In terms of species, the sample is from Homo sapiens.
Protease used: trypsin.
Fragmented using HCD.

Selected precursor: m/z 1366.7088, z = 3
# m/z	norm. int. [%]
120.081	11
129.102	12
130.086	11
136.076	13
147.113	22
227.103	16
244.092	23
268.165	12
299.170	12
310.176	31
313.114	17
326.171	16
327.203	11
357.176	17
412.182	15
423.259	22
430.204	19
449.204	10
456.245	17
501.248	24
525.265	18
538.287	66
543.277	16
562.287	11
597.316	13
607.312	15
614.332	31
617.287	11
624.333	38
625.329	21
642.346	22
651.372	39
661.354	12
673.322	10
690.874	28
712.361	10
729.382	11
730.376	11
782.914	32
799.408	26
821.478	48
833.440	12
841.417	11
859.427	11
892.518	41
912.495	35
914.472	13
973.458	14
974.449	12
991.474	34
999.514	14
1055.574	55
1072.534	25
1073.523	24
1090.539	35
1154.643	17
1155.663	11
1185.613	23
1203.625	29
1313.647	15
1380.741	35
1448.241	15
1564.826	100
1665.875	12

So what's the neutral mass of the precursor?
4097.105 Da, calculated as (m/z − 1.00728) × 3.

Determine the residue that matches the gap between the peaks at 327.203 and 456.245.
A residue mass of 129.043, that of glutamate (E), matches the observed gap of 129.042.

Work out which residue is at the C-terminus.
Residue: lysine (K).

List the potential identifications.
VLNESVSFDVLPAFNALGQLSSGSTPSPEVYAGLIDLYK - very high, 99%

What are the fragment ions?
immonium F: 120.081
y1-H2O: 129.102
y1-NH3: 130.086
immonium Y: 136.076
y1: 147.113
int(PE): 227.103
int(NE): 244.092
int(NAL): 299.170
y2: 310.176
int(PEV): 326.171
b3: 327.203
int(LNE): 357.176
y3: 423.259
int(VSFD): 449.204
b4: 456.245
int(PAFNA): 501.248
b5-H2O: 525.265
y4: 538.287
b5: 543.277
int(PAFNAL): 614.332
b6-H2O: 624.333
b6: 642.346
y5: 651.372
int(PSPEVY): 673.322
y12++: 690.874
b7: 729.382
y14++: 782.914
y7: 821.478
y15++: 833.440
b8-NH3: 859.427
y8: 892.518
b9-H2O: 973.458
b9-NH3: 974.449
b9: 991.474
y9: 1055.574
b10-H2O: 1072.534
b10-NH3: 1073.523
b10: 1090.539
y10: 1154.643
b11-H2O: 1185.613
b11: 1203.625
y12: 1380.741
y28++: 1448.241
y14: 1564.826
y15: 1665.875